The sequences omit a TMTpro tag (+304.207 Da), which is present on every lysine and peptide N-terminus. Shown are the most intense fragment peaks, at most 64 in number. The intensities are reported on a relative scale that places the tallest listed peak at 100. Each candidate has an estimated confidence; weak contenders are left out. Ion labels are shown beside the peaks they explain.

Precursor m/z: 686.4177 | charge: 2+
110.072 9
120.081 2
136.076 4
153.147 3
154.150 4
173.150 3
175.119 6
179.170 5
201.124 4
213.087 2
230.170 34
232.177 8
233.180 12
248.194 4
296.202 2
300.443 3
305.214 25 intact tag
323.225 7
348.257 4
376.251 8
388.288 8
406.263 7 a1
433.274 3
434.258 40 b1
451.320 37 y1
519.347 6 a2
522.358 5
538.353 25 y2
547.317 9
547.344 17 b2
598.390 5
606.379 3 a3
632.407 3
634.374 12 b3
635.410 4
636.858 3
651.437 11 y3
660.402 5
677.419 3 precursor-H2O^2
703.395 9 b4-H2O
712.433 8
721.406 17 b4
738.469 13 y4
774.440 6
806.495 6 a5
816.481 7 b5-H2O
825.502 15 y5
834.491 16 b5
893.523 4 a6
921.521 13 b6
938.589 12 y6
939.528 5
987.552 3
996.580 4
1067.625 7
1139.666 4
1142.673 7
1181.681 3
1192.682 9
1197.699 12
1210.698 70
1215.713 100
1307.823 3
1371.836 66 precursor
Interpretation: EISSLSK (70%); else ELSSLSK (30%)
Neutral mass: 1370.821 Da

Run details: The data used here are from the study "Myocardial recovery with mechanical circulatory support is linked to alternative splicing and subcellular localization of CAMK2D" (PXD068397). Species sampled: Homo sapiens. enzyme=trypsin. Instrument used: Q Exactive HF-X. Peaks come from MaxQuant's processed lists, in which most multiply charged fragments are given as 1+.